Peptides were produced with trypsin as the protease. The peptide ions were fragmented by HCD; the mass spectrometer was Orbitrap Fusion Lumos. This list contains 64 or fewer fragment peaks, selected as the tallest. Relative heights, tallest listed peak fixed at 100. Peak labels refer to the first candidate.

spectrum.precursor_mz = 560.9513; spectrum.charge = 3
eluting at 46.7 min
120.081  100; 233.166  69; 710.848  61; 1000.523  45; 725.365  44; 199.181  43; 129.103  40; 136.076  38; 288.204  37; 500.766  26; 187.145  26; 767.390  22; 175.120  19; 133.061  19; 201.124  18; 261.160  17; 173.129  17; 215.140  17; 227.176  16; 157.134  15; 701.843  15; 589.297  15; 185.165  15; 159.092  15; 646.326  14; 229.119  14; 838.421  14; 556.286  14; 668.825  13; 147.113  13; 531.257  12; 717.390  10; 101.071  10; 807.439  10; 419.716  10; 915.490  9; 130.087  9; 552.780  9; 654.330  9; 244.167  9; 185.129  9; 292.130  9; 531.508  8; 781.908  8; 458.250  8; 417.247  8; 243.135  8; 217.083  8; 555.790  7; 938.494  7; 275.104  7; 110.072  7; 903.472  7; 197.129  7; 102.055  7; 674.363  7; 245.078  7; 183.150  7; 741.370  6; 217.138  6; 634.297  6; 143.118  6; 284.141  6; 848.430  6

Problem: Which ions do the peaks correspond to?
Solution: y1 175.120, y3 417.247, y5 589.297, y6 717.390, y7 903.472, y8 1000.523, y8 2+ 500.766, y10 2+ 646.326, y11 2+ 710.848, y12 2+ 767.390, b2 261.160, y9-H2O 2+ 555.790, y9-NH3 2+ 556.286, y11-H2O 2+ 701.843, a2 233.166, internal-DI-CO 201.124, internal-LE-CO 215.140, internal-DI 229.119, internal-LE 243.135, internal-PW 284.141, internal-YQ 292.130, imm Q 101.071, imm E 102.055, imm F 120.081, imm Y 136.076, imm W 159.092

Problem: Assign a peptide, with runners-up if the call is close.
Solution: FLEYQPWKGDIER [99%]

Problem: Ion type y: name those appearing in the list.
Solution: y1, y3, y5, y6, y7, y8, y10, y11 and y12.

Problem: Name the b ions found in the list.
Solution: b2.

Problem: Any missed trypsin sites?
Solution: 1, namely after K8.

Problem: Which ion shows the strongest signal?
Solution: Assignment for m/z 120.081: imm F, i.e. the immonium ion of phenylalanine.